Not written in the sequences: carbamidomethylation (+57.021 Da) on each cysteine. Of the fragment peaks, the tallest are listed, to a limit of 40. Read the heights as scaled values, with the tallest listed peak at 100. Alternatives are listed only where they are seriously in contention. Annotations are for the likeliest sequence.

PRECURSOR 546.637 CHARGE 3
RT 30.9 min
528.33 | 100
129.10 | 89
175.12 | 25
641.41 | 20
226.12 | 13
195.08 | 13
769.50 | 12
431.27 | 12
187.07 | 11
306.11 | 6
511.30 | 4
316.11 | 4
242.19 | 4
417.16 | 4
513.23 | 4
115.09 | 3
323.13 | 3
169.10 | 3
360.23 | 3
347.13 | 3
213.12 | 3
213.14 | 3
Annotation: y_1 +R 175.12, y_3 +GK 360.23, y_4 +A 431.27, y_5 +P 528.33, y_6 +I 641.41, y_7 +K 769.50, y_5-NH3 511.30, b_2-NH3 195.08, b_3-NH3 323.13, int(PA) 169.10, int(GE) 187.07, int(PQ) 226.12, int(IK) 242.19, int(GEE) 316.11, int(TGEE) 417.16
First choice: NPQTGEEIKIPAGKR
Estimated probability: 90%
Modified residues: none
Chemical formula: C70H120N22O23
Calculated mass: 1636.8897 Da
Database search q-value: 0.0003
Precursor neutral mass: 1636.889 Da
Order not fixed by the main ion series: N1-I8, G13-K14

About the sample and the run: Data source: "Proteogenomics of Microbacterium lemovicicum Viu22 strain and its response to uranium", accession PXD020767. The sample derives from Microbacterium sp. LEw-1055. Conditions of this sample: strain: Viu22. Cleaved with trypsin. The spectra were recorded on Q Exactive HF.